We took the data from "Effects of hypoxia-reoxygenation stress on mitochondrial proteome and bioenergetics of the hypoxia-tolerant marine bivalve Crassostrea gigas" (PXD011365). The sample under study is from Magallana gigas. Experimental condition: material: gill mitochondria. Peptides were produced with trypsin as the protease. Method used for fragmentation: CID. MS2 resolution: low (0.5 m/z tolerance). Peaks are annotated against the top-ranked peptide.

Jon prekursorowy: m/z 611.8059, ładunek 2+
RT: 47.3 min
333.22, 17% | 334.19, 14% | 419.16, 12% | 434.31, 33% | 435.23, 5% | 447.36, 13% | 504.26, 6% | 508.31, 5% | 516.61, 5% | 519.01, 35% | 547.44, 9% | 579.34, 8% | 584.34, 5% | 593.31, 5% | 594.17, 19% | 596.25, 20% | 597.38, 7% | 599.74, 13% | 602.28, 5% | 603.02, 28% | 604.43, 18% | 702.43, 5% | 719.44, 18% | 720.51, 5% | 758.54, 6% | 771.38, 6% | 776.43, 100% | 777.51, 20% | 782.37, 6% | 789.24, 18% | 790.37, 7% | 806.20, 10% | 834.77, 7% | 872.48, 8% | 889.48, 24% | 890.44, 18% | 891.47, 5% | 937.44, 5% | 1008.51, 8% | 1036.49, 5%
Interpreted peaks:
mz,ion
333.22,y3 +SAR
434.31,y4 +T
547.44,y5 +L
604.43,y6 +G
719.44,y7 +D
776.43,y8 +G
889.48,y9 +I
1036.49,y10 +F
519.01,y10++
334.19,b3 +GEF
447.36,b4 +I
504.26,b5 +G
702.43,y7-NH3
758.54,y8-H2O
771.38,b8-H2O
603.02,precursor-H2O++
435.23,y4 isotope
720.51,y7 isotope
777.51,y8 isotope
Best hit: GEFIGDGLTSAR, probability 99%
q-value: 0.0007
Organism: Magallana gigas
Observed mass: 1221.597 Da
Residues the ladder does not order: G1-E2, S10-R12